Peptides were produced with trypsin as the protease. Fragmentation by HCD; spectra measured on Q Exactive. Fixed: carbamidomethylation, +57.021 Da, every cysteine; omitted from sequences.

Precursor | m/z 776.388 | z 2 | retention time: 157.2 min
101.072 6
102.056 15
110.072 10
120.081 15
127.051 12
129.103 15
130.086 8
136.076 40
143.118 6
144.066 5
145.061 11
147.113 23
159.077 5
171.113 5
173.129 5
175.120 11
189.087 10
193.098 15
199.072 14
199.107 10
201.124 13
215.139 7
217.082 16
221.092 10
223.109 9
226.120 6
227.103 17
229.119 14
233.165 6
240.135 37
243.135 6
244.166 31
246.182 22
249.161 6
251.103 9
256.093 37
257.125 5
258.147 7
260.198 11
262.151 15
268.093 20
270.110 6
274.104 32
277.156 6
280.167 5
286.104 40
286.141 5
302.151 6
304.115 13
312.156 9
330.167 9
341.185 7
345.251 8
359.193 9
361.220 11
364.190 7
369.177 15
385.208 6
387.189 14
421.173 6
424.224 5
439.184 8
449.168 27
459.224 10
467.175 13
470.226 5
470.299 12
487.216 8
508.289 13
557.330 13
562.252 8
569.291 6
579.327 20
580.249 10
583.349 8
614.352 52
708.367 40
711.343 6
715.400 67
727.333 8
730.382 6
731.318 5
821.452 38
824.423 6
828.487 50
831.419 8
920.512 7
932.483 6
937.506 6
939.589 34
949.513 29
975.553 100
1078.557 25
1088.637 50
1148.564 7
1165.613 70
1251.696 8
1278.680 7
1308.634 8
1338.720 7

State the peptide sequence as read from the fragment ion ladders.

The 2+ precursor at m/z 776.388 corresponds to a neutral mass of 1550.761 Da.

Take water plus a proton (19.018) as the start and read the y series from the C-terminus:
y1 175.120: +156.102 = R
y2 262.151: +87.031 = S
y3 361.220: +99.069 = V
y4 508.289: +147.069 = F
y5 579.327: +71.038 = A
y6 708.367: +129.040 = E
y7 821.452: +113.085 = L/I
y8 949.513: +128.061 = Q
y9 1078.557: +129.044 = E
y11 1278.680: +200.123 = possibly L/I + S, or T + V
Final y -> MH+: 273.09 = a gap (residues unknown)

Reading the b ions from the N-terminus, with a proton (1.007) as the start:
b2 145.061: +144.054 = possibly G + S
b3 274.104: +129.043 = E
b4 387.189: +113.085 = L/I
b(n) 731.318: +344.129 = a gap (residues unknown)

b 387.189 plus y 1078.557 differs from the neutral mass plus two protons by 87.03 = S

From these steps alone: <gap 144.054>ELSEQLEAFVSR. Read L as L or I.

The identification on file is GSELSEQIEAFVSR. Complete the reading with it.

GS accounts for the 144.054 gap (calc. 144.053).
Peptide mass: 1550.758 Da (calculated).

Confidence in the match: 99%
Marked peaks: y6+ at 708.37 | y7+ at 821.45 | b3-H2O+ at 256.09 | b3+ at 274.10 | y8+ at 949.51 | y9+ at 1078.56 | y5+ at 579.33 | immonium F at 120.08 | y2+ at 262.15 | b4-H2O+ at 369.18 | immonium E at 102.06 | b4+ at 387.19 | y4+ at 508.29 | b2-H2O+ at 127.05 | b2+ at 145.06 | y3+ at 361.22 | y1+ at 175.12 | int. SEL-H2O at 312.16 | a4+ at 359.19 | int. SEL at 330.17 | y11+ at 1278.68 | y10-NH3+ at 1148.56 | y8-NH3+ at 932.48 | immonium Q at 101.07 | b7+ at 731.32